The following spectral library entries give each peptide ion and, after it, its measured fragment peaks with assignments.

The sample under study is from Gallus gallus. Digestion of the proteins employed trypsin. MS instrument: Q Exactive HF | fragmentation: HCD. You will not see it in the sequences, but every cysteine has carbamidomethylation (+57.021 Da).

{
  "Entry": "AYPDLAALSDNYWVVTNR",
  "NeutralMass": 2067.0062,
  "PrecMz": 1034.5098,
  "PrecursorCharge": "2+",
  "peak_mz": [120.0807, 129.1022, 130.0861, 136.0757, 147.1127, 159.0917, 169.0970, 175.1191, 185.0921, 185.1282, 197.1282, 201.1234, 207.1128, 213.0870, 228.1346, 230.1139, 235.1077, 243.1339, 256.1661, 258.1441, 261.1573, 284.1246, 289.1619, 294.1817, 298.1762, 300.1561, 326.1716, 327.1685, 369.2145, 390.2099, 397.2100, 400.1814, 407.2703, 409.2442, 440.2525, 468.2460, 489.2808, 506.3433, 528.2173, 529.2236, 532.2815, 539.2856, 553.3377, 560.2768, 581.3330, 588.3487, 603.3137, 627.2881, 628.2924, 631.3090, 652.3690, 702.3480, 774.4293, 937.4889, 970.5258, 1017.5472, 1051.5306, 1166.5619, 1253.5907, 1366.6759, 1437.7140, 1508.7510, 1621.8335, 1833.9139],
  "h": [280, 326, 84, 512, 176, 113, 73, 297, 99, 125, 91, 100, 293, 916, 76, 134, 152, 72, 115, 78, 81, 96, 98, 139, 132, 79, 651, 76, 106, 358, 436, 172, 135, 74, 186, 397, 328, 83, 108, 455, 91, 104, 111, 86, 126, 213, 100, 71, 248, 118, 74, 85, 224, 125, 73, 71, 377, 275, 1000, 641, 685, 463, 98, 81],
  "label": ["", "", "", "Y immonium", "", "W immonium", "", "y1", "int. PD-CO", "int. LA", "", "int. LS", "a2", "int. PD", "", "", "b2", "", "int. LAA", "", "", "", "y2", "", "", "int. DLA", "int. PDL", "", "", "y3", "int. PDLA", "", "", "", "", "int. PDLAA", "y4", "", "", "", "", "", "", "b5", "int. PDLAAL", "y5", "a6", "", "", "b6", "", "b7", "y6", "y7", "", "", "y8", "y9", "y10", "y11", "y12", "y13", "y14", "y16"]
}
Match confidence: firm